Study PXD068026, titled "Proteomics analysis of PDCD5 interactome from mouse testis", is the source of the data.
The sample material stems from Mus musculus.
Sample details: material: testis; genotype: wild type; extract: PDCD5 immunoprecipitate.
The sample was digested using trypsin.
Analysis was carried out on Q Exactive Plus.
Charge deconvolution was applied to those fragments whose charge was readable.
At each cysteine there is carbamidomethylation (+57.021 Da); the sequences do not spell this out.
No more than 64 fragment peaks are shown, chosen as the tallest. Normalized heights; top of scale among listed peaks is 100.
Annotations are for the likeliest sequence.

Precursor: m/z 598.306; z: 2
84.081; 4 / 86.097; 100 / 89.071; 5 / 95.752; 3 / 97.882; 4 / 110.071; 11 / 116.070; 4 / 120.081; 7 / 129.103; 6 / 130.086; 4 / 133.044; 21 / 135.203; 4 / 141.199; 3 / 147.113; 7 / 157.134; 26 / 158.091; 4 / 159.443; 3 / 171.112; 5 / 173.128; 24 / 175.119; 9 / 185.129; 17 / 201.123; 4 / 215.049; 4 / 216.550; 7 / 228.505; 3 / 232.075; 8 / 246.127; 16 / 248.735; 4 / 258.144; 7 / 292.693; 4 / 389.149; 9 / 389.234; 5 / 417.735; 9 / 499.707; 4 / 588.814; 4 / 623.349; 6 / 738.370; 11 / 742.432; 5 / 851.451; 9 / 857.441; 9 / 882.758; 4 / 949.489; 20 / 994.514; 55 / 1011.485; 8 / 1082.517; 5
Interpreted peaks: y1 +K 147.11 | y3 +LQ(+0.98) 389.23 | y5 +FS 623.35 | y6 +D 738.37 | y7 +L 851.45 | y8 +C 1011.49 | y9 +A 1082.52 | b2 +IA 185.13 | y1-H2O 129.10 | y1-NH3 130.09 | y2-H2O 258.14 | a2 157.13 | int. SL-CO 173.13 | int. SL 201.12 | int. AC 232.08 | int. CLD 389.15 | imm(K-NH3) 84.08 | imm(L/I) 86.10 | imm(F) 120.08 | imm(C(cam)) 133.04
Hits:
1. IACLDFSLQ(+0.98)K [0.95]
Modifications: deamidation on Q9; Chemical formula: C53H86N12O17S; Monoisotopic mass: 1194.5955 Da; Intensity explained: 59%; Backbone bonds with an ion: 7 of 9; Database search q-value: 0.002; Organism: Mus musculus; Order taken from the database: F6-S7, L8-Q9